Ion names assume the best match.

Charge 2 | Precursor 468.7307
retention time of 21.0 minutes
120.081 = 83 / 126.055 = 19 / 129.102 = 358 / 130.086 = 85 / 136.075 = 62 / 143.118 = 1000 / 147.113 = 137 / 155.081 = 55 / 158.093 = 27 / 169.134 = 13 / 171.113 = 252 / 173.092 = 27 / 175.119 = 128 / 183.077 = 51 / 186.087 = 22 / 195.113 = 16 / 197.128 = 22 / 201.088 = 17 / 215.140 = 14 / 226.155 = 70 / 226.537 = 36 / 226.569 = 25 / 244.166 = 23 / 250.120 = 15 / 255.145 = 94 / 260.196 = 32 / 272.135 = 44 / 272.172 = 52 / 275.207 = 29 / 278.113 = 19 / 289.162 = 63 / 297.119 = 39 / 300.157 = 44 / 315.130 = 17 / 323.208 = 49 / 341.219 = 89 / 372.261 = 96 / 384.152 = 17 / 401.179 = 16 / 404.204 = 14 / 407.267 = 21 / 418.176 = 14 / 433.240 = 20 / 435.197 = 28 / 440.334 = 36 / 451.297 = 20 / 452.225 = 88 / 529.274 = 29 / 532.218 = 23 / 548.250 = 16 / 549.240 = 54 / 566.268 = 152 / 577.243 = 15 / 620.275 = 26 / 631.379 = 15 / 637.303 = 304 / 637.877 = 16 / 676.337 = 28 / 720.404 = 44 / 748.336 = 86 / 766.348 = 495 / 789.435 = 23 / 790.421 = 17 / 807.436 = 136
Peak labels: 136.075 [immonium Y]; 143.118 [a2]; 158.093 [y1-NH3]; 171.113 [b2]; 173.092 [EA-CO internal]; 175.119 [y1]; 183.077 [EA-H2O internal]; 186.087 [AN internal]; 201.088 [EA internal]; 250.120 [NY-CO internal]; 272.135 [y2-NH3]; 278.113 [NY internal]; 289.162 [y2]; 297.119 [EAN-H2O internal]; 300.157 [b3]; 315.130 [EAN internal]; 435.197 [y3-NH3]; 452.225 [y3]; 549.240 [y4-NH3]; 566.268 [y4]; 620.275 [y5-NH3]; 637.303 [y5]; 748.336 [y6-H2O]; 766.348 [y6]
Likeliest peptide: GIEANYNR
Reliability: 99%
PTMs: none
Theoretical neutral mass: 935.4461 Da
Precursor error: +0.8 ppm
Intensity explained: 61%
Cleavages seen: 6 of 7
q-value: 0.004
From protein: Uncharacterized protein (Ferpe_0597, H9UB34)
Species: Fervidobacterium pennivorans
Termini: one end was not made by the enzyme

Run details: Species: Fervidobacterium pennivorans DSM 9078. Recorded for this sample: strain: DSM 9078; genome: CP003260. Protease: trypsin. The spectra were recorded on Orbitrap Exploris 480.